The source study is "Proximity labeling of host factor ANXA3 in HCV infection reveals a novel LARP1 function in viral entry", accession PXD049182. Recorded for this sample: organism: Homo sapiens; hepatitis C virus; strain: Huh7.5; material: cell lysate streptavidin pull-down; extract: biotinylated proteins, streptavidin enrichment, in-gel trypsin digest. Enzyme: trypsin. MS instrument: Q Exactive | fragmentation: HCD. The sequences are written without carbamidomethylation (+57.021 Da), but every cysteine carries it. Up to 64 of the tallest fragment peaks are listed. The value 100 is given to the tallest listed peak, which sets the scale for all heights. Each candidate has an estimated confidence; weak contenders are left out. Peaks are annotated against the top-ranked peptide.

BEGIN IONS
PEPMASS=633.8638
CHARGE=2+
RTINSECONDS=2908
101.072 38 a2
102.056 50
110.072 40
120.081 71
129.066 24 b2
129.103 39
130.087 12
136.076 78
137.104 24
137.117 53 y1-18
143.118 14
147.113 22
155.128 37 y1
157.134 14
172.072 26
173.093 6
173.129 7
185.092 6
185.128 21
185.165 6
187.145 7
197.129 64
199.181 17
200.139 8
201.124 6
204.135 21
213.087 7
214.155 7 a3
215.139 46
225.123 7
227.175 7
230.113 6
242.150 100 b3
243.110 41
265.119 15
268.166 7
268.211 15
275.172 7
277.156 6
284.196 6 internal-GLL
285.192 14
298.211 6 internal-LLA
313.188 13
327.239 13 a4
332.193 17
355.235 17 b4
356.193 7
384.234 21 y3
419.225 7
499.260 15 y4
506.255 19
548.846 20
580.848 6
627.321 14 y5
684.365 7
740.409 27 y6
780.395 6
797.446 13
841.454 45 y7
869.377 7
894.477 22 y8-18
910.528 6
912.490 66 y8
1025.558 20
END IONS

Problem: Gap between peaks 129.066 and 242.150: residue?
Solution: The match is leucine or isoleucine (L/I): gap 113.084, residue mass 113.084.

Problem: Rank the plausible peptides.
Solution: AGLLATLQDTQK[+8.0142], 99%

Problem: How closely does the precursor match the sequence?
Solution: Computed m/z 633.8608, giving +4.7 ppm error.

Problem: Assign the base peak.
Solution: That's b3 at m/z 242.150, in other words the first 3 residues (AGL), charge 1+.

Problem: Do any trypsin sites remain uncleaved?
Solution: It has none.

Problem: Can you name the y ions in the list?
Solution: y1, y3, y4, y5, y6, y7 and y8.